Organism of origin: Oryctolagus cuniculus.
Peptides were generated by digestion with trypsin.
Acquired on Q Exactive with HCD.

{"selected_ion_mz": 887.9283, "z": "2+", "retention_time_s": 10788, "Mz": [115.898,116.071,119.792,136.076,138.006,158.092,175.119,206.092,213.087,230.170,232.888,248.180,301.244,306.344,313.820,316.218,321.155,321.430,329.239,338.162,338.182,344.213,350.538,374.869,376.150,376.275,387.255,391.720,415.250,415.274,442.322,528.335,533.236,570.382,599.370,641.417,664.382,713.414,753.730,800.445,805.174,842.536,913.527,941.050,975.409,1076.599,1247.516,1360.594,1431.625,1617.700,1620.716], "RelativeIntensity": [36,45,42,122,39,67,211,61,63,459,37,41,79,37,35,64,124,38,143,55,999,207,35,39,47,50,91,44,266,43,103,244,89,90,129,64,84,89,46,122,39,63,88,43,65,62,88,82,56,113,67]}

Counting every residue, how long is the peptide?
Number of residues: 13.

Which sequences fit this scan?
[TMT6plex]-NALANSLYC[Methylthio]PDYR
Chance of being right: 0.99

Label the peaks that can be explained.
y2 338.182, whole tag 230.170, b2 415.250, b3 528.335, y1 175.119, b1 344.213, b4 599.370, y2-NH3 321.155, immonium Y 136.076, b6 800.445, a2 387.255, b5 713.414, y4-NH3 533.236, b7 913.527, y10 1247.516, y11 1360.594, y1-NH3 158.092, y7 975.409, a1 316.218, internal PD 213.087, b8 1076.599, y12 1431.625, internal PDY 376.150